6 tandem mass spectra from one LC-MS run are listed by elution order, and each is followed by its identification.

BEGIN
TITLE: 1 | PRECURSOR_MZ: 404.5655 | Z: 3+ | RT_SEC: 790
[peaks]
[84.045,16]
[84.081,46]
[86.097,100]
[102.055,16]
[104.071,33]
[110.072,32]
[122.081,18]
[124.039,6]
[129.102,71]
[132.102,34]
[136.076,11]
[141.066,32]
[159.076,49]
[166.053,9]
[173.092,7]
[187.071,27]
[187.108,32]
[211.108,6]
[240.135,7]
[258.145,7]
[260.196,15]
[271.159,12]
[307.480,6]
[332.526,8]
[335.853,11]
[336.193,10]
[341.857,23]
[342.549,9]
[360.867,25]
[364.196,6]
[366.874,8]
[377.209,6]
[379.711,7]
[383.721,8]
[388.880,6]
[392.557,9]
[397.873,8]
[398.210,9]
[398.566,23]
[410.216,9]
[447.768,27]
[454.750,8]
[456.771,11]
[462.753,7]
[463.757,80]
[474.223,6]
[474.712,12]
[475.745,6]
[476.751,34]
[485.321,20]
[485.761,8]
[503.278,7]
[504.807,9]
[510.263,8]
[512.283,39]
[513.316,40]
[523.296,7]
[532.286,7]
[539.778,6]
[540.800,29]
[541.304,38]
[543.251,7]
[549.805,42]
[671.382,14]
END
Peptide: GELRSKSGHKL
Match confidence: very high, 99%
Error: -2.9 ppm | Matched intensity: 50% | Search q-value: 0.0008
Peak assignments: 84.045 immonium E-H2O | 84.081 immonium K-NH3 | 86.097 immonium L/I | 102.055 immonium E | 110.072 immonium H | 132.102 y1 | 159.076 a2 | 187.071 b2 | 260.196 y2 | 271.159 y5++ | 336.193 b6++ | 379.711 b7++ | 398.566 prec-H2O+++ | 410.216 internal KSGH | 447.768 y8-H2O++ | 456.771 y8++ | 476.751 b9++ | 485.321 internal LRSK | 504.807 y9-NH3++ | 513.316 y9++ | 523.296 y5-H2O | 532.286 b10-NH3++ | 540.800 b10++ | 541.304 y5 | 671.382 b6

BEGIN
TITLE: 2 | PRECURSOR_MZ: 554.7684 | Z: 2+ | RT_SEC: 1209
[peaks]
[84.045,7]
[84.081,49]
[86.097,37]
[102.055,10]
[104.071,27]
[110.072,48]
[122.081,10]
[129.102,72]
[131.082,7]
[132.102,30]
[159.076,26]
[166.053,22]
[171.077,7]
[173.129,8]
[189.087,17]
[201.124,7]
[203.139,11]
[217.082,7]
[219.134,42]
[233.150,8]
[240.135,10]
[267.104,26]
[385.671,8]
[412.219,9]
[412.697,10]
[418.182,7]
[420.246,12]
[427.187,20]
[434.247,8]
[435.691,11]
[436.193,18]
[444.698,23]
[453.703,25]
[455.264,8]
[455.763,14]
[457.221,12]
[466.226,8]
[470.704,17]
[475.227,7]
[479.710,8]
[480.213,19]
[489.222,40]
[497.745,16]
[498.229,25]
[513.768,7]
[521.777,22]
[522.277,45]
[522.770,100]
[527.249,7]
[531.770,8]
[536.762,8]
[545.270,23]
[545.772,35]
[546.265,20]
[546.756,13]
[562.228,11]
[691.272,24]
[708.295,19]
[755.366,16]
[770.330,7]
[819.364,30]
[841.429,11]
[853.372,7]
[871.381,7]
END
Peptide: REM(+15.99)EEKSAL
Match confidence: very high, 99%
Error: -0.7 ppm | Matched intensity: 38% | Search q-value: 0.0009
Peak assignments: 84.045 immonium E-H2O | 84.081 immonium K-NH3 | 86.097 immonium L/I | 102.055 immonium E | 132.102 y1 | 201.124 y4-NH3++ | 203.139 y2 | 444.698 b7-H2O++ | 453.703 b7++ | 480.213 b8-H2O++ | 489.222 b8++ | 498.229 b4-CH4SO | 522.770 prec-CH4SO++ | 562.228 b4 | 691.272 b5 | 755.366 b6-CH4SO | 819.364 b6

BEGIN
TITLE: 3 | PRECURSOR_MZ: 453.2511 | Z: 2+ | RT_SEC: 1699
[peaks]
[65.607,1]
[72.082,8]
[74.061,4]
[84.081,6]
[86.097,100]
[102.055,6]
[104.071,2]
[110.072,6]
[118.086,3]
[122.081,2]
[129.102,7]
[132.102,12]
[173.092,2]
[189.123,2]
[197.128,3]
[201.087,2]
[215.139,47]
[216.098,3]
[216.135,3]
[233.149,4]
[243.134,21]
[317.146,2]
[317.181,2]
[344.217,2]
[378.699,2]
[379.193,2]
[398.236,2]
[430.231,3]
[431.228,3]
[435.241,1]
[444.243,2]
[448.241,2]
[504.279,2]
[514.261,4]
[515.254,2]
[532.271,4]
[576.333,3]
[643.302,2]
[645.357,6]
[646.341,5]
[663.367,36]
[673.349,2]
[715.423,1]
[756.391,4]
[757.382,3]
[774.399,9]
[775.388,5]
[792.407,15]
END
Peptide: LESKTNTL
Match confidence: very high, 98%
Error: +1.2 ppm | Matched intensity: 83% | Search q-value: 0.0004
Peak assignments: 74.061 immonium T | 84.081 immonium K-NH3 | 86.097 immonium L/I | 102.055 immonium E | 132.102 y1 | 215.139 a2 | 216.098 internal TN | 216.135 internal SK | 233.149 y2 | 243.134 b2 | 317.146 internal TNT | 317.181 internal SKT | 378.699 b7-H2O++ | 379.193 b7-NH3++ | 430.231 y4-H2O | 431.228 internal SKTN | 444.243 prec-H2O++ | 448.241 y4 | 576.333 y5 | 645.357 y6-H2O | 646.341 y6-NH3 | 663.367 y6 | 673.349 b6 | 756.391 b7-H2O | 774.399 b7 | 775.388 y7-NH3 | 792.407 y7

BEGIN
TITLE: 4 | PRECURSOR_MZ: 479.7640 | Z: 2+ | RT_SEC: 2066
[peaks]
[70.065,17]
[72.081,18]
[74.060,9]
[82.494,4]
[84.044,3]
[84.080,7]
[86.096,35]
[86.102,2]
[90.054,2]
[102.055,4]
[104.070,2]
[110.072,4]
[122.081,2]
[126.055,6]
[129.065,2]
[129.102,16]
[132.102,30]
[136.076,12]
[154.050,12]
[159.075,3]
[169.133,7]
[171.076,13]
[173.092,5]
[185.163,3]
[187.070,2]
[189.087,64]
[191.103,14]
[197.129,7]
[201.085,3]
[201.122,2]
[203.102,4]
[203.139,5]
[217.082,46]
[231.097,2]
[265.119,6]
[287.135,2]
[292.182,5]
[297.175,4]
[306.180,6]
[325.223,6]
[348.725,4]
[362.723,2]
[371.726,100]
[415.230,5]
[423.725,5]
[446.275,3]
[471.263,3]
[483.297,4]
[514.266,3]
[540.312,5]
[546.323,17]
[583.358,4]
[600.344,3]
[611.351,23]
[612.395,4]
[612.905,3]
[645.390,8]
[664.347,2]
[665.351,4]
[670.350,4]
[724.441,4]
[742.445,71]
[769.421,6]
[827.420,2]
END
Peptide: SEPVKGTGAL
Match confidence: very high, 99%
Error: +0.4 ppm | Matched intensity: 69% | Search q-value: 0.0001
Peak assignments: 70.065 immonium P | 72.081 immonium V | 74.060 immonium T | 84.044 immonium E-H2O | 84.080 immonium K-NH3 | 86.096 immonium L/I | 102.055 immonium E | 129.065 internal GA | 132.102 y1 | 159.075 internal GT | 169.133 internal PV-CO | 189.087 a2 | 197.129 internal PV | 203.139 y2 | 217.082 b2 | 287.135 internal GTGA | 325.223 internal PVK | 362.723 y8-H2O++ | 371.726 y8++ | 540.312 internal PVKGTG | 546.323 y6 | 645.390 y7 | 724.441 y8-H2O | 742.445 y8 | 827.420 b9

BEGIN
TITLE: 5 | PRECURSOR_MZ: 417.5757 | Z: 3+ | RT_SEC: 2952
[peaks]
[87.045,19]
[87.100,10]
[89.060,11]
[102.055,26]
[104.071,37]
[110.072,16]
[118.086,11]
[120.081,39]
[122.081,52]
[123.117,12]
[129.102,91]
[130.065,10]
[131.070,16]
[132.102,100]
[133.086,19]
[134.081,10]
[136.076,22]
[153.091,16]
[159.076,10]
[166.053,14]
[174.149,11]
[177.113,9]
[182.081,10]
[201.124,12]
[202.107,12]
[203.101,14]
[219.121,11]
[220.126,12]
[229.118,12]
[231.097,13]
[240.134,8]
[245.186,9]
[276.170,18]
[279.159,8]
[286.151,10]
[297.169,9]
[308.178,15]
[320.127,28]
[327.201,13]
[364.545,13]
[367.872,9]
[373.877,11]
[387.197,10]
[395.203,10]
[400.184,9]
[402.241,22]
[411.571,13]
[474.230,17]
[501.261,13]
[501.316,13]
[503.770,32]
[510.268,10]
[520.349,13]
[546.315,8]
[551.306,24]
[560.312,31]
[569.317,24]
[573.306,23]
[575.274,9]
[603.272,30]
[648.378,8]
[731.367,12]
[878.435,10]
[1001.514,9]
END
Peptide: RETSEKFKLL
Match confidence: very high, 99%
Error: +1.8 ppm | Matched intensity: 33% | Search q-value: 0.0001
Peak assignments: 102.055 immonium E | 120.081 immonium F | 132.102 y1 | 245.186 y2 | 286.151 b2 | 387.197 b3 | 411.571 prec-H2O+++ | 474.230 b4 | 503.770 b8++ | 520.349 y4 | 551.306 b9-H2O++ | 560.312 b9++ | 575.274 a5 | 603.272 b5 | 731.367 b6 | 878.435 b7

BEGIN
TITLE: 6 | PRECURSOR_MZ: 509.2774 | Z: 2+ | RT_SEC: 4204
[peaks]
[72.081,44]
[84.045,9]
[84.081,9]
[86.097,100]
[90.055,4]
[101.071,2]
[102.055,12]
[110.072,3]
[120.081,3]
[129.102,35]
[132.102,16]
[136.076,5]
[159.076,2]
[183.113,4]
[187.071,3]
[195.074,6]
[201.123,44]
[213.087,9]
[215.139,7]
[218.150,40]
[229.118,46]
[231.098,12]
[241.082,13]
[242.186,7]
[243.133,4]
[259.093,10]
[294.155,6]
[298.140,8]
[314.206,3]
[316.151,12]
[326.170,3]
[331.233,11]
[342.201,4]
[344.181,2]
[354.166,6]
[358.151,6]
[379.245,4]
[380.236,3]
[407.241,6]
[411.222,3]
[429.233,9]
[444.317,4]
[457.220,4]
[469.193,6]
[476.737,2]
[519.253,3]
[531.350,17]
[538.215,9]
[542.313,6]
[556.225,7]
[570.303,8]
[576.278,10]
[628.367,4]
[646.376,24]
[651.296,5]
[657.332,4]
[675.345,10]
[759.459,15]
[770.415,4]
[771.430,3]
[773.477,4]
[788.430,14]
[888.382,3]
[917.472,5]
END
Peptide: EELDSLIKA
Match confidence: very high, 99%
Error: +1.2 ppm | Matched intensity: 63% | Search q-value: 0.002
Peak assignments: 84.045 immonium E-H2O | 84.081 immonium K-NH3 | 86.097 immonium L/I | 90.055 y1 | 102.055 a1 | 201.123 y2-NH3 | 215.139 internal EL-CO | 218.150 y2 | 229.118 internal LD | 231.098 a2 | 241.082 b2-H2O | 242.186 internal IK | 243.133 internal EL | 259.093 b2 | 298.140 internal LDS-H2O | 314.206 y3-NH3 | 316.151 internal LDS | 331.233 y3 | 344.181 a3 | 354.166 b3-H2O | 380.236 y7++ | 429.233 internal LDSL | 444.317 y4 | 469.193 b4-H2O | 531.350 y5 | 556.225 b5-H2O | 628.367 y6-H2O | 646.376 y6 | 759.459 y7

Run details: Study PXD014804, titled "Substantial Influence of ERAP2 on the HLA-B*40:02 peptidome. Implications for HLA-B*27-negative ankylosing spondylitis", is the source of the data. The sample material stems from Homo sapiens. Recorded for this sample: strain: HMy2.C1R transfected with HLA-B*40:02; material: B lymphoblastoid cells; extract: HLA class I-bound peptides (W6/32 immunoaffinity, acid elution). The analysis was done without digesting the sample with a protease. The instrument was Q Exactive, and the fragmentation method was HCD.